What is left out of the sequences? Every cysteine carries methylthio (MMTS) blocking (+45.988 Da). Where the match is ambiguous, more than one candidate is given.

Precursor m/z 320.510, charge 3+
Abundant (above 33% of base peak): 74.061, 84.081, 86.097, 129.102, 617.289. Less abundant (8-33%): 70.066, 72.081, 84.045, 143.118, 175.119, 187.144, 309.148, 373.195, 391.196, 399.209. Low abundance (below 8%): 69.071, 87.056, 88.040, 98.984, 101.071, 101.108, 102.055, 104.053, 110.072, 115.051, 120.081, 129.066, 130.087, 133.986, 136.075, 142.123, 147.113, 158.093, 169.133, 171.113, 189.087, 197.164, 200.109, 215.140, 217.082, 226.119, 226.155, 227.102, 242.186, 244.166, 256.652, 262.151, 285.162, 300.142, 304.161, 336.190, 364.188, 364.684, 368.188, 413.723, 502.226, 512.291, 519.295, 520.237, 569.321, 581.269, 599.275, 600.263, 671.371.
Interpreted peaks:
immonium P: 70.066
a1+: 74.061
immonium E-H2O: 84.045
immonium K-NH3: 84.081
immonium L/I: 86.097
immonium K: 101.108
immonium E: 102.055
y1-NH3+: 158.093
y1+: 175.119
a2+: 187.144
ES-CO internal: 189.087
b2+: 215.140
ES internal: 217.082
KP internal: 226.155
PE internal: 227.102
LK internal: 242.186
y5-H2O++: 300.142
y2+: 304.161
y5++: 309.148
y6-H2O++: 364.188
y6-NH3++: 364.684
y6++: 373.195
y3+: 391.196
y4-H2O+: 502.226
y4+: 520.237
y5-H2O+: 599.275
y5-NH3+: 600.263
y5+: 617.289
Sequence: TLKPESER [99%]
Intensity explained: 64%
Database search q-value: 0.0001
From protein: Protein SCM4 (SCM4, P32564)
Position in protein: 147-154
Precursor neutral mass: 958.508 Da

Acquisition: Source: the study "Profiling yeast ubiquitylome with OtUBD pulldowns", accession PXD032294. Species of origin: Saccharomyces cerevisiae. Digest: trypsin. Run on Q Exactive.